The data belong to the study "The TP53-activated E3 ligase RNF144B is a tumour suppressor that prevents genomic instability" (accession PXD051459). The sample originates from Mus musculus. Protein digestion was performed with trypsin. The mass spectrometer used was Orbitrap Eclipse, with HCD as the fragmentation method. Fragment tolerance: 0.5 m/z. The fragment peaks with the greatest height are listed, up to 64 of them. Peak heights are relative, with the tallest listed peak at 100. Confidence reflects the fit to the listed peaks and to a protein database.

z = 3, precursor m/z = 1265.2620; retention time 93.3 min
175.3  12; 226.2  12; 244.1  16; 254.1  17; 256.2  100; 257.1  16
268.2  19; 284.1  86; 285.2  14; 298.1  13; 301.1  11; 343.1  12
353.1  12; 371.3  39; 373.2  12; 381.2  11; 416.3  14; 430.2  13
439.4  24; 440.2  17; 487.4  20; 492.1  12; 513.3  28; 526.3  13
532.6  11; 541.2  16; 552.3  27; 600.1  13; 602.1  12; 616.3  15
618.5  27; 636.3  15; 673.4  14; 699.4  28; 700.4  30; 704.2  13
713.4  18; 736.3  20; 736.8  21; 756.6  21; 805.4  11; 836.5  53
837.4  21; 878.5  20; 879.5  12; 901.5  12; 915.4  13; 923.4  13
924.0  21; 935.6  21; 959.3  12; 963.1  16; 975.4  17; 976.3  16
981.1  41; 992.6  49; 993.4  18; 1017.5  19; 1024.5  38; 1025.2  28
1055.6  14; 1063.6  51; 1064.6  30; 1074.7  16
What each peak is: 175.3 (y(1) +R) | 552.3 (y(4) +IYT) | 699.4 (y(5) +F) | 836.5 (y(6) +H) | 935.6 (y(7) +V) | 992.6 (y(8) +G) | 1063.6 (y(9) +A) | 981.1 (y(17)^2) | 1024.5 (y(18)^2 +S) | 268.2 (b(3) +GLP) | 901.5 (b(8)) | 673.4 (a(6)) | 837.4 (y(6)+i) | 993.4 (y(8)+i) | 1064.6 (y(9)+i)
Interpretation: GLPWSC(cam)SIEDVQNFLSDC(cam)TIHDGVAGVHFIYTR (90%)
PTMs: carbamidomethylation on C6 and carbamidomethylation on C18
Elemental formula: C168H249N45O52S2
Theoretical neutral mass: 3792.7665 Da
Error: -0.6 ppm
Cleavages seen: 11 of 32
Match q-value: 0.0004
Protein match: Heterogeneous nuclear ribonucleoprotein F (Hnrnpf, Q9Z2X1)
Location: 17-49
Organism: Mus musculus